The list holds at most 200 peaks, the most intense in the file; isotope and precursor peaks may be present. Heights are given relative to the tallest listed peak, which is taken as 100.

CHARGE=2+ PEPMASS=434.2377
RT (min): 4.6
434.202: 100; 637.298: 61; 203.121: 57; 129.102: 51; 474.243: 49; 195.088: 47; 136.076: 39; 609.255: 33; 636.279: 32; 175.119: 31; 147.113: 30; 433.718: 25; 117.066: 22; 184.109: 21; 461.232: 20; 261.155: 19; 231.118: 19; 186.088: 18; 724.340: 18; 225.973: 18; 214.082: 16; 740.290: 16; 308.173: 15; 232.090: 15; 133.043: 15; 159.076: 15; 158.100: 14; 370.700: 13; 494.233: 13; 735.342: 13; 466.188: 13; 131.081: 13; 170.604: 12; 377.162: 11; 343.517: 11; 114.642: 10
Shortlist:
  GHIVAENK (95%)
PTMs: none
Theoretical neutral mass: 866.4610 Da
Explained intensity: 22%
Bonds covered: 5 of 7
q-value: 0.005
Stretches of unproven order: G1-H2, A5-E6
Annotation: 129.102 -> y1-18 | 195.088 -> b2 | 147.113 -> y1 | 461.232 -> y4 | 261.155 -> y2 | 231.118 -> y4^2 | 308.173 -> b3

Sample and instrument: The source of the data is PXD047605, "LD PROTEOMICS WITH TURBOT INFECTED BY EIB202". Sample organism: Scophthalmus maximus. Experimental condition: material: liver lipid droplets; time: 48 hours post-injection; treatment: PBS injection (control). The protease here was trypsin. The spectra come from Q Exactive HF, and fragmentation was by HCD.